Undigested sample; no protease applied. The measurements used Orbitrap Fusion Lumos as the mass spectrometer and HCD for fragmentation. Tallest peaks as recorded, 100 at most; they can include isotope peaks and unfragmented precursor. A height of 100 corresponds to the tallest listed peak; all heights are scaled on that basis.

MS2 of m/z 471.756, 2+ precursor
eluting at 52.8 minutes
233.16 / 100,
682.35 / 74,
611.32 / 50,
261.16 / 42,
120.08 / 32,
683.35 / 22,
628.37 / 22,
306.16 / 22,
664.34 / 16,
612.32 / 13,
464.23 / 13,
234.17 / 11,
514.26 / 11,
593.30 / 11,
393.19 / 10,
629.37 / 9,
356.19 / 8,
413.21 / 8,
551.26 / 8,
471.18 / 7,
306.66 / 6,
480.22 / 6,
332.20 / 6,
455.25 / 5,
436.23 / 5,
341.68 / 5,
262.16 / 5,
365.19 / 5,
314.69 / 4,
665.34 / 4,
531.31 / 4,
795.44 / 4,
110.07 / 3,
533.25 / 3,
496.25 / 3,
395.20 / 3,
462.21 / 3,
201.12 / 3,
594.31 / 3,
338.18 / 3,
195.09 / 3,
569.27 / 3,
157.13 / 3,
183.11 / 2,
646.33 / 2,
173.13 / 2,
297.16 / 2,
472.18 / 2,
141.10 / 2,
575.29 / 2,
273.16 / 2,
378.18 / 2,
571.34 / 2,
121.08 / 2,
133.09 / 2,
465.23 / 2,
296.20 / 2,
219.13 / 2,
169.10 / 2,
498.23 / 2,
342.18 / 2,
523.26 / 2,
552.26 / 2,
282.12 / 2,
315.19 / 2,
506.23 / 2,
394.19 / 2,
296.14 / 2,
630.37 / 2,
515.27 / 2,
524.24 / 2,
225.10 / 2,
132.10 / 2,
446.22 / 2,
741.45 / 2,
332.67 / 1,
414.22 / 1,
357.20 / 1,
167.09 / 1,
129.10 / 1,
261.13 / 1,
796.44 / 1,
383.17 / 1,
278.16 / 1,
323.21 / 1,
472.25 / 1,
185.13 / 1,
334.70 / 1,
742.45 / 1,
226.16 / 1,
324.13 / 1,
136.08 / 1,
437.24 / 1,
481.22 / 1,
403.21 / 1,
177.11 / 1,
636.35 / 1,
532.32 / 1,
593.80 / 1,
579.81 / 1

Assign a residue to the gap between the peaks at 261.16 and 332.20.
gap=71.04; residue=alanine (A); residue mass=71.04

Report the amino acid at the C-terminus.
L/I, leucine or isoleucine.

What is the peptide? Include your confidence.
FIAPTGHSL
Estimated probability: 0.99

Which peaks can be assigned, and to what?
y1+ = 132.10, y2+ = 219.13, y3+ = 356.19, y4+ = 413.21, y5+ = 514.26, y6+ = 611.32, y6++ = 306.16, y7+ = 682.35, y7++ = 341.68, y8+ = 795.44, b2+ = 261.16, b3+ = 332.20, y2-H2O+ = 201.12, y3-H2O+ = 338.18, y4-H2O+ = 395.20, y5-H2O+ = 496.25, y6-H2O+ = 593.30, y6-H2O++ = 297.16, y7-H2O+ = 664.34, y7-H2O++ = 332.67, a2+ = 233.16, int(AP-CO) = 141.10, int(IA-CO) = 157.13, int(GH-CO) = 167.09, int(AP) = 169.10, int(IA) = 185.13, int(GH) = 195.09, int(HS) = 225.10, int(GHS) = 282.12, int(TGH) = 296.14, int(TGHS) = 383.17, int(PTGH) = 393.19, int(PTGHS) = 480.22, imm. H = 110.07, imm. F = 120.08, imm. F M+1 = 121.08, a2+ M+1 = 234.17, b2+ M+1 = 262.16, y6++ M+1 = 306.66, y7++ M+1 = 342.18, y3+ M+1 = 357.20, int(PTGH) M+1 = 394.19, y4+ M+1 = 414.22, int(PTGHS) M+1 = 481.22, y5+ M+1 = 515.27, y6-H2O+ M+1 = 594.31, y6+ M+1 = 612.32, y7-H2O+ M+1 = 665.34, y7+ M+1 = 683.35, y8+ M+1 = 796.44

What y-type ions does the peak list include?
y1, y2, y3, y4, y5, y6, y7 and y8.

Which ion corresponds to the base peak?
At m/z 233.16 the ion is a2+, which denotes the first 2 residues (FI), charge 1+, minus CO.

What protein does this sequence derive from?
Septin-6 (SEPTIN6, Q14141), residues 154 to 162; it is shared, with other genes numbering 1.